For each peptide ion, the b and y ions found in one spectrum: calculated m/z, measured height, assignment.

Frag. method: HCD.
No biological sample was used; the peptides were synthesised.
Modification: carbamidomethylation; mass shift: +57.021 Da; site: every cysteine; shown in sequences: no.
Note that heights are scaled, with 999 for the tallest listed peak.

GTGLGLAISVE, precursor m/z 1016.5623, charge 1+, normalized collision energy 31
-----
productMz=869.509, y=74, ann=b10;
productMz=770.441, y=148, ann=b9;
productMz=683.409, y=370, ann=b8;
productMz=570.325, y=999, ann=b7;
productMz=518.282, y=74, ann=y5;
productMz=499.287, y=481, ann=b6;
productMz=447.245, y=148, ann=y4;
productMz=386.203, y=296, ann=b5;
productMz=334.161, y=222, ann=y3;
productMz=329.182, y=370, ann=b4;
productMz=247.129, y=259, ann=y2;
productMz=216.098, y=111, ann=b3;
productMz=148.060, y=148, ann=y1
-----

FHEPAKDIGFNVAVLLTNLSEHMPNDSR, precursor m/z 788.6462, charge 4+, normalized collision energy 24
-----
productMz=1072.448, y=111, ann=y9;
productMz=964.145, y=111, ann=b26^3;
productMz=956.483, y=278, ann=y26^3;
productMz=948.486, y=389, ann=y17^2;
productMz=927.001, y=166, ann=b17^2;
productMz=913.469, y=500, ann=y25^3;
productMz=898.952, y=999, ann=y16^2;
productMz=876.478, y=222, ann=b16^2;
productMz=863.433, y=777, ann=y15^2;
productMz=857.439, y=111, ann=y23^3;
productMz=819.936, y=222, ann=b15^2;
productMz=813.899, y=389, ann=y14^2;
productMz=763.394, y=278, ann=b14^2;
productMz=757.357, y=555, ann=y13^2;
productMz=713.859, y=444, ann=b13^2;
productMz=700.815, y=333, ann=y12^2;
productMz=678.341, y=444, ann=b12^2;
productMz=628.807, y=222, ann=b11^2;
productMz=588.274, y=166, ann=y5;
productMz=414.177, y=333, ann=b3;
productMz=285.135, y=389, ann=b2;
productMz=262.151, y=278, ann=y2;
productMz=175.119, y=55, ann=y1
-----

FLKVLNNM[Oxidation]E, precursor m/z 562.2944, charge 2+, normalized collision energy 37
-----
productMz=863.429, y=340, ann=y7;
productMz=829.493, y=210, ann=b7;
productMz=715.450, y=370, ann=b6;
productMz=636.266, y=80, ann=y5;
productMz=601.407, y=320, ann=b5;
productMz=523.182, y=130, ann=y4;
productMz=488.323, y=999, ann=b4;
productMz=415.250, y=80, ann=b7^2;
productMz=409.139, y=200, ann=y3;
productMz=389.255, y=200, ann=b3;
productMz=295.096, y=719, ann=y2;
productMz=261.160, y=559, ann=b2;
productMz=148.060, y=390, ann=y1
-----

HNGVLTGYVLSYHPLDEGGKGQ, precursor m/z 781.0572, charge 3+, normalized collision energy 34
-----
productMz=1400.680, y=101, ann=y13;
productMz=1304.663, y=131, ann=b12;
productMz=1287.596, y=242, ann=y12;
productMz=1141.600, y=141, ann=b11;
productMz=1037.501, y=121, ann=y10;
productMz=948.468, y=101, ann=b17^2;
productMz=941.484, y=313, ann=b9;
productMz=900.442, y=999, ann=y9;
productMz=842.416, y=504, ann=b8;
productMz=803.389, y=172, ann=y8;
productMz=721.365, y=91, ann=b13^2;
productMz=690.305, y=101, ann=y7;
productMz=679.352, y=303, ann=b7;
productMz=622.331, y=111, ann=b6;
productMz=575.278, y=182, ann=y6;
productMz=571.304, y=71, ann=b11^2;
productMz=521.283, y=172, ann=b5;
productMz=471.246, y=91, ann=b9^2;
productMz=446.236, y=151, ann=y5;
productMz=408.199, y=353, ann=b4;
productMz=389.214, y=101, ann=y4;
productMz=332.193, y=141, ann=y3;
productMz=309.131, y=151, ann=b3;
productMz=252.109, y=696, ann=b2;
productMz=204.098, y=172, ann=y2;
productMz=147.076, y=989, ann=y1
-----

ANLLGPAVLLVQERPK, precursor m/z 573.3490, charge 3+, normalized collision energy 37
-----
productMz=1306.784, y=80, ann=y12;
productMz=1249.763, y=30, ann=y11;
productMz=1152.710, y=130, ann=y10;
productMz=1081.673, y=230, ann=y9;
productMz=982.604, y=849, ann=y8;
productMz=869.520, y=769, ann=y7;
productMz=756.436, y=679, ann=y6;
productMz=710.438, y=70, ann=y13^2;
productMz=657.368, y=400, ann=y5;
productMz=653.896, y=260, ann=y12^2;
productMz=625.385, y=130, ann=y11^2;
productMz=576.859, y=10, ann=y10^2;
productMz=541.340, y=50, ann=y9^2;
productMz=529.309, y=110, ann=y4;
productMz=491.806, y=40, ann=y8^2;
productMz=435.264, y=20, ann=y7^2;
productMz=400.267, y=110, ann=y3;
productMz=378.722, y=10, ann=y6^2;
productMz=299.171, y=270, ann=b3;
productMz=244.166, y=80, ann=y2;
productMz=186.087, y=999, ann=b2;
productMz=147.113, y=10, ann=y1
-----